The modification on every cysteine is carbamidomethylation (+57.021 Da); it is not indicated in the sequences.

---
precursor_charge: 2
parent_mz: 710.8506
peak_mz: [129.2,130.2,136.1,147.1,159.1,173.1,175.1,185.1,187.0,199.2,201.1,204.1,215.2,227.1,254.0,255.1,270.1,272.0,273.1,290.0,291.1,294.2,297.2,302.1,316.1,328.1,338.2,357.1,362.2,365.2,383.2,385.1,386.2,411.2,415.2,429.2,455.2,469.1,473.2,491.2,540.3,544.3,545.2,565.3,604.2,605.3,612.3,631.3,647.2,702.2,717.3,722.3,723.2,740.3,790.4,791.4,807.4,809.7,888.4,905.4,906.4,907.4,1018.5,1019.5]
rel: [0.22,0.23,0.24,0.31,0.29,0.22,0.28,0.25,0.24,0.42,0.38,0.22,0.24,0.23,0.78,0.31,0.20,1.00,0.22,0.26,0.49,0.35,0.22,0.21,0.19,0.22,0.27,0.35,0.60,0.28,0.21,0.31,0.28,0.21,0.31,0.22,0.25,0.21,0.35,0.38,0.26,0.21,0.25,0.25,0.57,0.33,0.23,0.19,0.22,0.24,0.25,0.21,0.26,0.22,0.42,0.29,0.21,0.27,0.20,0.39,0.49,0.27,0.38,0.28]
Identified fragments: 147.1 = y1 +K, 204.1 = y2 +G, 291.1 = y3 +S, 362.2 = y4 +A, 491.2 = y5 +E, 604.2 = y6 +L, 790.4 = y7 +W, 905.4 = y8 +D, 1018.5 = y9 +I, 290.0 = b3 +DSS, 631.3 = b6 +LID, 129.2 = y1-H2O, 888.4 = y8-NH3, 185.1 = b2-H2O, 272.0 = b3-H2O, 385.1 = b4-H2O, 175.1 = a2, 159.1 = imm W, 1019.5 = y9 iso1
Likeliest peptide: DSSLIDWLEASGK
Assignment confidence: almost certain, 99%
Lower-ranked matches: none in contention
Calculated monoisotopic mass: 1419.6882 Da
Precursor error: -1.1 ppm
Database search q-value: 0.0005
Protein: DUF3134 domain-containing protein (Tery_4590, Q10W08)
Organism: Trichodesmium erythraeum

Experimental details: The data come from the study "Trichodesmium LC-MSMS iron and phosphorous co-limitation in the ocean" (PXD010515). Origin (species): Trichodesmium erythraeum IMS101. Experimental condition: strain: IMS101. The protease here was trypsin. Run on Orbitrap Fusion. Fragment m/z values are accurate only to about 0.5.